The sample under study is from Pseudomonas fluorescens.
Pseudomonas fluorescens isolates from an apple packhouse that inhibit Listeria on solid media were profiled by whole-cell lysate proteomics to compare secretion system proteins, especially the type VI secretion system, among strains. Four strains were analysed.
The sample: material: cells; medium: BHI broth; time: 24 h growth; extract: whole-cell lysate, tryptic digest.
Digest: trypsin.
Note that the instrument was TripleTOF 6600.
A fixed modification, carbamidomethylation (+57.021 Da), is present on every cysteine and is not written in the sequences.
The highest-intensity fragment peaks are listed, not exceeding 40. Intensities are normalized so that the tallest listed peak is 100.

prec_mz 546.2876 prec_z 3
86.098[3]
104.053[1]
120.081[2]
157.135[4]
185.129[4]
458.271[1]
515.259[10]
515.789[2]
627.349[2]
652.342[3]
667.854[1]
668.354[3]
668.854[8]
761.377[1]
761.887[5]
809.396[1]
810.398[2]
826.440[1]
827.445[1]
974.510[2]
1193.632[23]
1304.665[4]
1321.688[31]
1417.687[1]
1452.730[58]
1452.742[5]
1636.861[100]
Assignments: 86.098 is L/I immonium; 104.053 is M immonium; 157.135 is a2; 185.129 is b2; 458.271 is y8++; 515.789 is y9++; 652.342 is y11-H2O++; 1193.632 is y10; 1304.665 is y11-NH3; 1321.688 is y11; 1452.730 is y12; 1636.861 is parent
Best candidate: ALMQYDETLRGALR
Reliability: very likely
Alternative assignments: -
Modifications: none | Formula: C70H117N21O22S | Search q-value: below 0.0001 | Protein: Small ribosomal subunit protein uS9 (rpsI, C3K6E2) | Taxon: Pseudomonas fluorescens | Neutral mass: 1635.841 Da | Residues the ladder does not order: A1-L2, E7-R14